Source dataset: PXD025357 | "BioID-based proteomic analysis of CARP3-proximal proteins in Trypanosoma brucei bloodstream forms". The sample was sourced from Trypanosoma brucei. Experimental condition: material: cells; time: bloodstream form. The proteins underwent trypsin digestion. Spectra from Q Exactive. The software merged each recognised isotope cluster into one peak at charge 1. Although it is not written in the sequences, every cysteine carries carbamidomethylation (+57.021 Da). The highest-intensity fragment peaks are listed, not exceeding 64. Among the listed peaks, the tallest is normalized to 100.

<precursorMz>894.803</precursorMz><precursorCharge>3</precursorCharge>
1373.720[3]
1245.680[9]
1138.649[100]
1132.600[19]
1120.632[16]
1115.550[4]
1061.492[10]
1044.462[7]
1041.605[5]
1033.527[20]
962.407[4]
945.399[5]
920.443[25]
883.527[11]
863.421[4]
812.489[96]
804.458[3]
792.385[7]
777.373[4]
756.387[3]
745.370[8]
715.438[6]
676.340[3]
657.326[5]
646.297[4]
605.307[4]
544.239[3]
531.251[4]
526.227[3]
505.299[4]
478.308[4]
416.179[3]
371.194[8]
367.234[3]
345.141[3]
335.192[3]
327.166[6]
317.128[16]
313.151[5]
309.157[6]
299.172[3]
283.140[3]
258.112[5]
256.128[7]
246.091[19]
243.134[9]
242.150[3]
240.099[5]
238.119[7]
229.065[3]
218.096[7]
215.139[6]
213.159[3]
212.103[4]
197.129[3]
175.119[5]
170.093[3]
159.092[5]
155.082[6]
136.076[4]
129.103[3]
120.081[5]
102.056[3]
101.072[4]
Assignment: NMAPNTFWVLEQLPGTAPPLGITSK
Match probability: 90%
Mods: none
Bonds covered: 10 of 24
Precursor neutral mass: 2681.387 Da
Order not shown by the fragments: N1-M2, P4-V9, L10-L13, G15-T16, P19-L20, G21-I22, T23-K25
Ions assigned:
| m/z | ion |
|---|---|
| 101.072 | imm(Q) |
| 102.056 | imm(E) |
| 120.081 | imm(F) |
| 129.103 | y1-H2O |
| 155.082 | internal PG |
| 197.129 | internal IT-H2O |
| 212.103 | internal PN |
| 213.159 | internal VL |
| 215.139 | internal IT |
| 218.096 | a2 |
| 229.065 | b2-NH3 |
| 238.119 | internal PGT-H2O |
| 242.150 | internal QL |
| 243.134 | internal LE |
| 246.091 | b2 |
| 256.128 | internal PGT |
| 283.140 | internal APN |
| 313.151 | internal PNT |
| 317.128 | b3 |
| 327.166 | internal PGTA |
| 335.192 | y3 |
| 371.194 | internal LEQ |
| 505.299 | y5 |
| 646.297 | internal PNTFW |
| 715.438 | y7 |
| 745.370 | internal PNTFWV |
| 812.489 | y8 |
| 883.527 | y9 |
| 945.399 | b8-NH3 |
| 1041.605 | y11 |
| 1044.462 | b9-NH3 |
| 1061.492 | b9 |
| 1120.632 | y12-H2O |
| 1138.649 | y12 |